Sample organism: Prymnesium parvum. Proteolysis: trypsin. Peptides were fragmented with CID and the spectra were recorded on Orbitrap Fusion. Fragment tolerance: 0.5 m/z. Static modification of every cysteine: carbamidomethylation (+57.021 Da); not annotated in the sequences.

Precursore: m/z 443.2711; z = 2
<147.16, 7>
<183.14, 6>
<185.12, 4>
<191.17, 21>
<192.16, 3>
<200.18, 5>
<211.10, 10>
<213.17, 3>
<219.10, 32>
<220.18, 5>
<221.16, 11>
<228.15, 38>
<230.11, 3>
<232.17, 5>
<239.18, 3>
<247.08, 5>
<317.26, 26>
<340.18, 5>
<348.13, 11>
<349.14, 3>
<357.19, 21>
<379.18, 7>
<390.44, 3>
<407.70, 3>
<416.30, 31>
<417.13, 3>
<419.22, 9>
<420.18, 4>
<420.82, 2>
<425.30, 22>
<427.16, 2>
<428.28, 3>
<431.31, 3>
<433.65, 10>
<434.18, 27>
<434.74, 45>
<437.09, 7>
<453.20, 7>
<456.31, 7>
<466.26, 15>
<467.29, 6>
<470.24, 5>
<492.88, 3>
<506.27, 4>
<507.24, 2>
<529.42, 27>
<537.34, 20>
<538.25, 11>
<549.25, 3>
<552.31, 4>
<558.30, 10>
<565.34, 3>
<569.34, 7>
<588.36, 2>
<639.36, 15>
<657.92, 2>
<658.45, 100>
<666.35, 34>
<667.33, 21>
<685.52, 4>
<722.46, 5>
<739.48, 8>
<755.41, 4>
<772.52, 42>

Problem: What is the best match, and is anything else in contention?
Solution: INEIVGIK (confident)

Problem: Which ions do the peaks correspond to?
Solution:
147.16  y1
200.18  a2
211.10  b2-NH3
228.15  b2
317.26  y3
340.18  b3-NH3
357.19  b3
416.30  y4
417.13  y4 M+1
434.74  precursor-H2O²⁺
453.20  b4-NH3
470.24  b4
529.42  y5
552.31  b5-NH3
569.34  b5
658.45  y6
722.46  b7-NH3
739.48  b7
772.52  y7

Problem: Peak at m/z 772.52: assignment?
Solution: That's y7 at m/z 772.52, in other words the last 7 residues (NEIVGIK), charge 1+.

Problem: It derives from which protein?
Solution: AAA+ ATPase domain-containing protein (AB1Y20_010196, A0AB34K2Y4), residues 56 to 63.

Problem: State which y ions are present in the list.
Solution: y1, y3, y4, y5, y6 and y7.

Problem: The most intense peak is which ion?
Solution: m/z: 658.45 | Ion: y6 | Description: the last 6 residues (EIVGIK), charge 1+